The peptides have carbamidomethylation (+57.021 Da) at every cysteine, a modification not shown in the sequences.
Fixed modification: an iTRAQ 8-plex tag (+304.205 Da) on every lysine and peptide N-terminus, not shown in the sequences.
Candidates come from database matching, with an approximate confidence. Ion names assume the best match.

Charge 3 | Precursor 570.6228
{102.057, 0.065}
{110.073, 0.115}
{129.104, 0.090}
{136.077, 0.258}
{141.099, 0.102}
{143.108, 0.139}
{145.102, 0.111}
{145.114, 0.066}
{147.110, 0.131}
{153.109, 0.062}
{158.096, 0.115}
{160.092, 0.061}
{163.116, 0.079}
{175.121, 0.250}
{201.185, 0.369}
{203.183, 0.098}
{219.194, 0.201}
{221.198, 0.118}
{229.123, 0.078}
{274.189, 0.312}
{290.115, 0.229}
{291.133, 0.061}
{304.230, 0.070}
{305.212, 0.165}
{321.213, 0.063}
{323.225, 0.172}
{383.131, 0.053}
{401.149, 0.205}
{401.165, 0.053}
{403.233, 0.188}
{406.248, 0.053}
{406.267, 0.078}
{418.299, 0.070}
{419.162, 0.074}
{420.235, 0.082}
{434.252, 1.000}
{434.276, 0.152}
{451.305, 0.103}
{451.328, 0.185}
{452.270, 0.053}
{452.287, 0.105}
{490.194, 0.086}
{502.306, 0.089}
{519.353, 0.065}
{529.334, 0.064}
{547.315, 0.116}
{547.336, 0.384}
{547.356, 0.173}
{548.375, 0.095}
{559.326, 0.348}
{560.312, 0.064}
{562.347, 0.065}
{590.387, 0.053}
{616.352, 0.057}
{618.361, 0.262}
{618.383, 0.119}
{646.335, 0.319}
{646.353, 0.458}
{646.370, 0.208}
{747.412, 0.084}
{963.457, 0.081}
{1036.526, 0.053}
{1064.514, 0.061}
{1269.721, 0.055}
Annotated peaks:
* 175.121 = y1 +R
* 274.189 = y2 +V
* 403.233 = y3 +E
* 502.306 = y4 +V
* 559.326 = y5 +G
* 646.353 = y6 +S
* 963.457 = y9 +D[Dehydrated]GY
* 434.252 = b1 +E
* 547.336 = b2 +L
* 618.383 = b3 +A
* 747.412 = b4 +E
* 1064.514 = b7 +D[Dehydrated]GY
* 529.334 = b2-H2O
* 406.267 = a1
* 519.353 = a2
* 590.387 = a3
* 1036.526 = a7
* 102.057 = imm E
* 136.077 = imm Y
* 305.212 = whole tag
Best hit: ELAED[Dehydrated]GYSGVEVR
ID confidence: 85%
Mods: dehydration on D5; Theoretical neutral mass: 1708.8575 Da; Bonds covered: 10 of 12; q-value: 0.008; Residues the ladder does not order: D5-Y7

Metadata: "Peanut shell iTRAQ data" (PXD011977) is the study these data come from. Source species: Arachis hypogaea. Sample details: run type: fraction series; material: shell; extract: high-pH reversed-phase peptide fraction; itraq channels: mixed treatment conditions. The proteins had been digested by trypsin. Note that the instrument was TripleTOF 5600.